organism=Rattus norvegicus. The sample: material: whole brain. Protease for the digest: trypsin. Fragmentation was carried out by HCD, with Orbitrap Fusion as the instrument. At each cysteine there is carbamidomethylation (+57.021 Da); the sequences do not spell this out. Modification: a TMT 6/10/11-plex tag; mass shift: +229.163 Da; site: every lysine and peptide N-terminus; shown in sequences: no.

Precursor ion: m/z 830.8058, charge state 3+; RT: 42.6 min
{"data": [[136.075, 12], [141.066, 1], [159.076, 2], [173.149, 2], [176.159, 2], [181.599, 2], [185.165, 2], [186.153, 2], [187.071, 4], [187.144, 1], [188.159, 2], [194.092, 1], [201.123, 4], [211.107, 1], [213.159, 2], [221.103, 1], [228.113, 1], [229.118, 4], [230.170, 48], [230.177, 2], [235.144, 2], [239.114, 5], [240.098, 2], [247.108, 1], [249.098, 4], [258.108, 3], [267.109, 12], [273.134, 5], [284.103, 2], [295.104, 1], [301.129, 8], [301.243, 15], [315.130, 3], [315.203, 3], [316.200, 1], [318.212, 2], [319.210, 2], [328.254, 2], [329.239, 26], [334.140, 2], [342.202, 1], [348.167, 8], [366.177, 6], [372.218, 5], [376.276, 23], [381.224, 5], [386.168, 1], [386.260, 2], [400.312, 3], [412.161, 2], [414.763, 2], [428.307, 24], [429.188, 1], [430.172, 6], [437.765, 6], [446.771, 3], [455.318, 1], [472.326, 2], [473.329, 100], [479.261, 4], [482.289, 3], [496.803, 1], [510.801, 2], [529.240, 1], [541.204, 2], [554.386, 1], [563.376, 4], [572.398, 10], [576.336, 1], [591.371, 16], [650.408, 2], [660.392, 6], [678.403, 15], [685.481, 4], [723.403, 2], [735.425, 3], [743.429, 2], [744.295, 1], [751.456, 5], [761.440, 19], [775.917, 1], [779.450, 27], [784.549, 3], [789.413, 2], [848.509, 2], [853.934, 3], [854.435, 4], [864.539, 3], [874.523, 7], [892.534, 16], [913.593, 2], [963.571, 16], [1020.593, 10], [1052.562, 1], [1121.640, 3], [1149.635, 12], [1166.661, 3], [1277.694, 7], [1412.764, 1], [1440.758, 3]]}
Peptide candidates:
1) VVYSTLAGEQYHEVLVPK, probability 0.99
Elemental formula: C110[13C]8H186N24[15N]2O32; Monoisotopic mass: 2489.3936 Da; Mass error: +0.8 ppm; Bond coverage: 17 of 17; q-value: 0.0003; Protein's organism: Rattus norvegicus; Observed mass: 2489.396 Da
Assigned peaks:
- 376.276: y1
- 473.329: y2
- 572.398: y3
- 685.481: y4
- 784.549: y5
- 913.593: y6
- 329.239: b1
- 428.307: b2
- 591.371: b3
- 678.403: b4
- 779.450: b5
- 892.534: b6
- 963.571: b7
- 1020.593: b8
- 1149.635: b9
- 1277.694: b10
- 1440.758: b11
- 789.413: b12^2+
- 853.934: b13^2+
- 455.318: y2-H2O
- 554.386: y3-H2O
- 660.392: b4-H2O
- 761.440: b5-H2O
- 874.523: b6-H2O
- 301.243: a1
- 400.312: a2
- 563.376: a3
- 650.408: a4
- 751.456: a5
- 864.539: a6
- 1121.640: a9
- 1412.764: a11
- 159.076: int GE-CO
- 185.165: int VL-CO
- 187.071: int GE
- 201.123: int EV-CO
- 211.107: int EV-H2O
- 213.159: int VL
- 229.118: int EV
- 239.114: int HE-CO
- 240.098: int EQ-H2O
- 249.098: int HE-H2O
- 258.108: int EQ
- 267.109: int HE
- 273.134: int YH-CO
- 301.129: int YH
- 315.130: int GEQ
- 342.202: int EVL
- 348.167: int HEV-H2O
- 366.177: int HEV
- 386.168: int AGEQ
- 412.161: int YHE-H2O
- 429.188: int QYH
- 430.172: int YHE
- 479.261: int HEVL
- 529.240: int YHEV
- 136.075: Y immonium
- 230.170: cleaved tag
- 854.435: b13^2+ 13C